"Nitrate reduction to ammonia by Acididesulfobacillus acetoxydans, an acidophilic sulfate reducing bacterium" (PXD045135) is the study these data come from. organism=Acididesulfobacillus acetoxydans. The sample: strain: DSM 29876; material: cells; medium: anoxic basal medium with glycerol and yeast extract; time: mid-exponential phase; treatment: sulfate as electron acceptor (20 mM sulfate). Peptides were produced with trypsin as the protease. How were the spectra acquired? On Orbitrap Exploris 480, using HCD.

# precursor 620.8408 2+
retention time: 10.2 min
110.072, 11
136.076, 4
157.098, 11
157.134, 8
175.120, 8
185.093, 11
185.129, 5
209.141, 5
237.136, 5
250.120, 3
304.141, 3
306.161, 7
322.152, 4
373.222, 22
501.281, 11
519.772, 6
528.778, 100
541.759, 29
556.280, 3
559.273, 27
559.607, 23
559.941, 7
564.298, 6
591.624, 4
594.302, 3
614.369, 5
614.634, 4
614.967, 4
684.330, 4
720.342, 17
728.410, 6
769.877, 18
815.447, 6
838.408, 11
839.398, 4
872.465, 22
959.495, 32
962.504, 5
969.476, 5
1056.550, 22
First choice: LAPSGSNLQPTR [secure]
Elemental formula: C52H89N17O18 | Calculated monoisotopic mass: 1239.6571 Da | Mass error: +8.0 ppm | Matched intensity: 58% | Backbone bonds with an ion: 10 of 11 | Observed mass: 1239.667 Da | Order taken from the database: P10-T11
Peaks accounted for:
| m/z | ion |
|---|---|
| 157.098 | PS-CO internal |
| 157.134 | a2+ |
| 175.120 | y1+ |
| 185.093 | PS internal |
| 185.129 | b2+ |
| 373.222 | y3+ |
| 501.281 | y4+ |
| 519.772 | y10-H2O++ |
| 528.778 | y10++ |
| 556.280 | PSGSNL internal |
| 564.298 | y11++ |
| 614.369 | y5+ |
| 728.410 | y6+ |
| 815.447 | y7+ |
| 872.465 | y8+ |
| 959.495 | y9+ |
| 1056.550 | y10+ |